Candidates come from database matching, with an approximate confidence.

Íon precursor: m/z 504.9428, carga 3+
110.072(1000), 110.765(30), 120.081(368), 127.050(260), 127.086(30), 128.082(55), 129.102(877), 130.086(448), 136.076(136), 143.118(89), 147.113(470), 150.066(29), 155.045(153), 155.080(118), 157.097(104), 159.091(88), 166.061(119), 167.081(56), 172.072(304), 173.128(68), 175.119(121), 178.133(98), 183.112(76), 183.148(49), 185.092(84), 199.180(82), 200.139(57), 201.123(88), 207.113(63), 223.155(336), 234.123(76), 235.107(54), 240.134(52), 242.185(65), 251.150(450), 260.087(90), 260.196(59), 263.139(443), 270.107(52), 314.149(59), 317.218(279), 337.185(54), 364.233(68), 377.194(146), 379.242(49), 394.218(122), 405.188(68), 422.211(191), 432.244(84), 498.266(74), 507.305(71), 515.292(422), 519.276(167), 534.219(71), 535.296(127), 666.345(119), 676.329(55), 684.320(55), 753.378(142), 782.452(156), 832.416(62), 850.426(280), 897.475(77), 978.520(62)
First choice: GNIHLKPSFSDGLK
P(correct): 99%
Alternatives: none in contention
Formula: C68H109N19O20; Calculated monoisotopic mass: 1511.8096 Da; Precursor mass error: -2.0 ppm; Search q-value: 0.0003; Protein's organism: Homo sapiens; Order not shown by the fragments: G1-N2, I3-H4
Fragment assignments: y1 at 147.113, y2 at 260.196, y3 at 317.218, y4 at 432.244, y5 at 519.276, y6 at 666.345, y7 at 753.378, y7++ at 377.194, y8 at 850.426, y9 at 978.520, b2 at 172.072, b4 at 422.211, b5 at 535.296, y1-H2O at 129.102, y1-NH3 at 130.086, y2-H2O at 242.185, y8-H2O at 832.416, b2-NH3 at 155.045, b4-NH3 at 405.188, a4 at 394.218, a5 at 507.305, int PS-CO at 157.097, int PS-H2O at 167.081, int PS at 185.092, int SF-CO at 207.113, int IH-CO at 223.155, int SF at 235.107, int IH at 251.150, int SDG at 260.087, int IHL at 364.233, int HLK at 379.242, int PSFSD at 534.219, H immonium at 110.072, F immonium at 120.081

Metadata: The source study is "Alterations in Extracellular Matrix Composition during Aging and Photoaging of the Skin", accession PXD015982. Taxonomy: Homo sapiens. Sample conditions: material: skin, inner arm (sun-protected). Peptides were produced with trypsin as the protease. Measured on LTQ Orbitrap Velos.